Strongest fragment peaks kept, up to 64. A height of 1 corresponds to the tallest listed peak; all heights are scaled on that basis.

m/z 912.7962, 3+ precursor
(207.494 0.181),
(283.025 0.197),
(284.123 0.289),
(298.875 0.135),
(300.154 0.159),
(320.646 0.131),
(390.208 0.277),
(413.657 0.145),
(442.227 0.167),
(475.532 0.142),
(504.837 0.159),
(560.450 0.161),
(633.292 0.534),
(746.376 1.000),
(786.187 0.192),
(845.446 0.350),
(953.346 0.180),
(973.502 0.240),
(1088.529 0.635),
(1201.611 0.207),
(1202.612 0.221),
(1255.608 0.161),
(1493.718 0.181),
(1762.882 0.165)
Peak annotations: 390.21 -> y(3); 633.29 -> y(5); 746.38 -> y(6); 845.45 -> y(7); 973.50 -> y(8); 1088.53 -> y(9); 1201.61 -> y(10); 1493.72 -> y(12); 1762.88 -> y(15); 284.12 -> b(3); 300.15 -> GLE internal; 1202.61 -> y(10) M+1
Plausible peptides:
  DAPITYEALVGLEYLDQVLNESQR: fairly confident, 90%
Mods: none | Chemical formula: C121H190N30O42 | Calculated mass: 2735.3654 Da | Precursor error: +0.5 ppm | Explained intensity: 69% | Source protein: unspecific monooxygenase (LOC115596228, A0A671WL06) | Protein positions: 340-363 | Taxon: Sparus aurata | Observed mass: 2735.367 Da | Residues the ladder does not order: D1-P3, I4-L9, V10-L12, E13-Y14, N20-E21, S22-R24

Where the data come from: Sample organism: Sparus aurata. Proteins were digested with trypsin. Which instrument? Q Exactive.